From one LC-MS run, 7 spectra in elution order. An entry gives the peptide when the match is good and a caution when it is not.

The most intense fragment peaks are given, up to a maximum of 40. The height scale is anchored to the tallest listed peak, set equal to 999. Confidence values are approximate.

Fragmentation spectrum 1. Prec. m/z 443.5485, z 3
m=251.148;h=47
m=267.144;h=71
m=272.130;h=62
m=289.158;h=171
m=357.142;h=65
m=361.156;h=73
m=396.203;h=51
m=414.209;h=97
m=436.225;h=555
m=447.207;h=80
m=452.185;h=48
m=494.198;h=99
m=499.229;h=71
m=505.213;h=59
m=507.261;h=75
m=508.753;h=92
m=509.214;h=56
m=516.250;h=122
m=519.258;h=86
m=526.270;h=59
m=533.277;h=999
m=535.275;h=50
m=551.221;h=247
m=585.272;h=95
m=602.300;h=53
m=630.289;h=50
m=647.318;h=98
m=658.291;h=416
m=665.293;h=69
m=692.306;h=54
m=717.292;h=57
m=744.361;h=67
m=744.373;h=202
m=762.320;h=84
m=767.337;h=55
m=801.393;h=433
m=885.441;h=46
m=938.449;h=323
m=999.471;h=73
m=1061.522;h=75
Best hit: NYLHGPNPFNR - 99%
Elemental formula: C60H85N19O16; Monoisotopic mass: 1327.6422 Da; Explained intensity: 63%; Observed mass: 1327.624 Da; Termini: one end was not made by the enzyme
What each peak is:
| m/z | ion |
|---|---|
| 251.148 | internal-LH |
| 267.144 | y4(2+) |
| 272.130 | y2-NH3 |
| 289.158 | y2 |
| 414.209 | internal-YLH |
| 436.225 | y3 |
| 447.207 | b8(2+) |
| 516.250 | y4-NH3 |
| 526.270 | y9(2+) |
| 533.277 | y4 |
| 585.272 | b5 |
| 630.289 | y5-NH3 |
| 647.318 | y5 |
| 665.293 | b6-NH3 |
| 744.373 | y6 |
| 801.393 | y7 |
| 938.449 | y8 |

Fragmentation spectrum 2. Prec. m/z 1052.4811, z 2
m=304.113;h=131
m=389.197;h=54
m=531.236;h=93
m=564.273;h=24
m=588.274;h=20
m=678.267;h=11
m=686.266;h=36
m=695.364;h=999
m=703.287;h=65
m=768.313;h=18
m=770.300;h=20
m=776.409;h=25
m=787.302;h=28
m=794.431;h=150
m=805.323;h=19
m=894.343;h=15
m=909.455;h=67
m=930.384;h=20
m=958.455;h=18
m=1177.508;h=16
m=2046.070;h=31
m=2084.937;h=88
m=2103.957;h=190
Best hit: STDLNGDTYDLDVPDHTLL - 90%
Elemental formula: C90H138N22O36; Monoisotopic mass: 2102.9644 Da; Explained intensity: 87%; Observed mass: 2102.948 Da; Termini: one end was not made by the enzyme
What each peak is:
| m/z | ion |
|---|---|
| 304.113 | b3 |
| 531.236 | b5 |
| 564.273 | internal-PDHTL |
| 686.266 | b7-NH3 |
| 695.364 | y6 |
| 703.287 | b7 |
| 776.409 | y7-H2O |
| 787.302 | b8-NH3 |
| 794.431 | y7 |
| 909.455 | y8 |
| 930.384 | b17(2+) |
| 958.455 | y17(2+) |
| 1177.508 | b11-H2O |
| 2103.957 | parent |

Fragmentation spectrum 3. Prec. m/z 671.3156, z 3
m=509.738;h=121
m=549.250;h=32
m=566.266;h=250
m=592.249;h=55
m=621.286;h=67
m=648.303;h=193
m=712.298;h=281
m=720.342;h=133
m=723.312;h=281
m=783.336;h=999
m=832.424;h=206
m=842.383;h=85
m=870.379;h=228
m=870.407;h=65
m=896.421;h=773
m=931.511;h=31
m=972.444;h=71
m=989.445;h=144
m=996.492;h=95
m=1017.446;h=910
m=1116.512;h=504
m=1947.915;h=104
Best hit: HLHGYDFFVIAM(ox)DQFR - 90%
Elemental formula: C94H130N24O24S; Monoisotopic mass: 2010.9411 Da; Explained intensity: 82%; Observed mass: 2010.925 Da; Termini: one end was not made by the enzyme
What each peak is:
| m/z | ion |
|---|---|
| 648.303 | y5-CH4SO |
| 712.298 | y5 |
| 723.312 | b6 |
| 783.336 | y6 |
| 832.424 | y7-CH4SO |
| 842.383 | a7 |
| 870.379 | b7 |
| 896.421 | y7 |
| 989.445 | a8 |
| 1017.446 | b8 |
| 1116.512 | b9 |

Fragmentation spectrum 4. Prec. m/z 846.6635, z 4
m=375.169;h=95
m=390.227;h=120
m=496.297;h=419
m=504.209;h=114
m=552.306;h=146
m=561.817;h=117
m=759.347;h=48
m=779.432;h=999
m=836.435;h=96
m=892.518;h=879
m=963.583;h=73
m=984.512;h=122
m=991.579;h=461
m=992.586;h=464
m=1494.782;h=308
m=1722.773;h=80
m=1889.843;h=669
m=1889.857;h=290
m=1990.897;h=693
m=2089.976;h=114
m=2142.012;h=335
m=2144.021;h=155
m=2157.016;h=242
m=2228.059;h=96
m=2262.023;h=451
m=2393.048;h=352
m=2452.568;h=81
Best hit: VPLGANVQIVMGDVTPASDLHHPFHLHGYDF - 90%
Elemental formula: C155H227N41O43S; Monoisotopic mass: 3382.6557 Da; Explained intensity: 65%; Observed mass: 3382.625 Da; Termini: one end was not made by the enzyme
What each peak is:
| m/z | ion |
|---|---|
| 552.306 | b6 |
| 779.432 | b8 |
| 892.518 | b9 |
| 963.583 | a10 |
| 991.579 | b10 |
| 992.586 | b10 iso1 |
| 1494.782 | b15 |
| 1889.857 | y16 |
| 1990.897 | y17 |
| 2089.976 | y18 |
| 2262.023 | y20 |
| 2393.048 | y21 |

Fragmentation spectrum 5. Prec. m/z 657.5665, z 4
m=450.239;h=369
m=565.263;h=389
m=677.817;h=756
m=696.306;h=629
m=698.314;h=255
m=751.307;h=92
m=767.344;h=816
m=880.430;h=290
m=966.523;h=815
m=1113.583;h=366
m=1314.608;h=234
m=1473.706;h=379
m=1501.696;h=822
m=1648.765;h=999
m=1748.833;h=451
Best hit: LHHPFHLHGYDFFVIAMDQFR - 90%
Elemental formula: C126H171N33O28S; Monoisotopic mass: 2626.2692 Da; Explained intensity: 71%; Observed mass: 2626.237 Da; Termini: one end was not made by the enzyme
What each peak is:
| m/z | ion |
|---|---|
| 450.239 | y3 |
| 565.263 | y4 |
| 677.817 | b11(2+) |
| 696.306 | y5 |
| 767.344 | y6 |
| 880.430 | y7 |
| 1473.706 | a12 |
| 1501.696 | b12 |
| 1648.765 | b13 |

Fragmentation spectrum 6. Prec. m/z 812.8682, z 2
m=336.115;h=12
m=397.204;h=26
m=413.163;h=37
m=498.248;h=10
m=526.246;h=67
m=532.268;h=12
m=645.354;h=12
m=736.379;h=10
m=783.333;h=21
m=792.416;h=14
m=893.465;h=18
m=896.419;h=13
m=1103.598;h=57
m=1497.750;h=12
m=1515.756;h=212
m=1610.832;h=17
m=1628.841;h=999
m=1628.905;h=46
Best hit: GYDFFVIAM(ox)DQFR - 80%
Observed mass: 1623.722 Da
What each peak is:
| m/z | ion |
|---|---|
| 336.115 | b3 |
| 498.248 | y8(2+) |
| 783.333 | y6 |
| 896.419 | y7 |

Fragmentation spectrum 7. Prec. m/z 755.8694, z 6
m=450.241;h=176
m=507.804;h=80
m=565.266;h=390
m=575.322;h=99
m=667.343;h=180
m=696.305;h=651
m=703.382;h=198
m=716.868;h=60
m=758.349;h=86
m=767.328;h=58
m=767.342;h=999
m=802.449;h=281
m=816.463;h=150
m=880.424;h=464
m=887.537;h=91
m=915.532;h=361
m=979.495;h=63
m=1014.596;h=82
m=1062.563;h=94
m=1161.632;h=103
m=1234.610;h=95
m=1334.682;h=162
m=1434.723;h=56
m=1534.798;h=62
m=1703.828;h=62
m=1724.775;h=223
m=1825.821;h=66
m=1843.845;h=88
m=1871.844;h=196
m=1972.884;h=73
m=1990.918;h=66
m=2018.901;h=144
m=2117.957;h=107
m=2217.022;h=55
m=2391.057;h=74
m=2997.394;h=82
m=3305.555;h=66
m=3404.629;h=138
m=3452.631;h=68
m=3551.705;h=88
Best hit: VPLGAHVQIVM(ox)GDVTPASDLHHPFHLHGYDFFVIAMDQFR - 40%
Observed mass: 4529.173 Da
What each peak is:
| m/z | ion |
|---|---|
| 450.241 | y3 |
| 507.804 | b10(2+) |
| 565.266 | y4 |
| 575.322 | b6 |
| 667.343 | b13(2+) |
| 696.305 | y5 |
| 767.342 | y6 |
| 802.449 | b8 |
| 880.424 | y7 |
| 887.537 | a9 |
| 915.532 | b9 |
| 979.495 | y8 |
| 1014.596 | b10 |
| 1161.632 | b11 |
| 2997.394 | y25 |
| 3404.629 | b31 |
| 3551.705 | b32 |

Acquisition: In terms of species, the sample is from Neocapritermes taracua. Purified BP76 reduced with TCEP, alkylated with chloroacetamide, digested with LysC then trypsin; nanoLC on C18 (5–35% ACN, 35 min) coupled to timsTOF SCP, positive-mode DDA PASEF. Sample conditions: material: purified blue laccase BP76 protein; extract: LysC and trypsin digest. Cleavage enzyme: trypsin. Acquired on timsTOF SCP.